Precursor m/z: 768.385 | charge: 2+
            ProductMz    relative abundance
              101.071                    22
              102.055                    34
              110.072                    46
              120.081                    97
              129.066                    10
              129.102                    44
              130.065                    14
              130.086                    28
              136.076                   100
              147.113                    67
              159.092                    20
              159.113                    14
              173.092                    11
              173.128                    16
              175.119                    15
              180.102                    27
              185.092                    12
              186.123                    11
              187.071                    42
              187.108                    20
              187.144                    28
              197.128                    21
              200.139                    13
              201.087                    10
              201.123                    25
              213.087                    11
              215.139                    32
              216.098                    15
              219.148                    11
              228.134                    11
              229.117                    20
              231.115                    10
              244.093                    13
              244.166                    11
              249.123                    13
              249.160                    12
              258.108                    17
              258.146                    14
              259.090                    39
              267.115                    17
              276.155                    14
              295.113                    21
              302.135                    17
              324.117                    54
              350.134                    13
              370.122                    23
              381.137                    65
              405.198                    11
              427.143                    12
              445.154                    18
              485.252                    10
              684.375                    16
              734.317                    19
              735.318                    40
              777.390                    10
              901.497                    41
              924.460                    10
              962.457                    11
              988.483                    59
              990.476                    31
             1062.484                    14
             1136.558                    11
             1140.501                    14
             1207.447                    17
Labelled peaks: 120.08 F immonium, 147.11 y1, 129.10 y1-H2O, 102.06 E immonium, 130.09 y1-NH3, 187.11 b2, 302.14 b3, 258.15 y2-H2O, 159.11 a2, 276.16 y2, 350.13 int(SDF), 405.20 y3
Shortlist:
1) VSDFVNELNLEEK - moderate, 80%
Neutral mass: 1534.755 Da

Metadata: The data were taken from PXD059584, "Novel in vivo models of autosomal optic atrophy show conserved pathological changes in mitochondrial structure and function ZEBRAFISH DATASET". Sample species: Danio rerio. Conditions of this sample: material: larval heads. Protein digestion was performed with trypsin. Spectra from Q Exactive. The peak lists were processed by MaxQuant, which moves fragments of known charge to their 1+ m/z.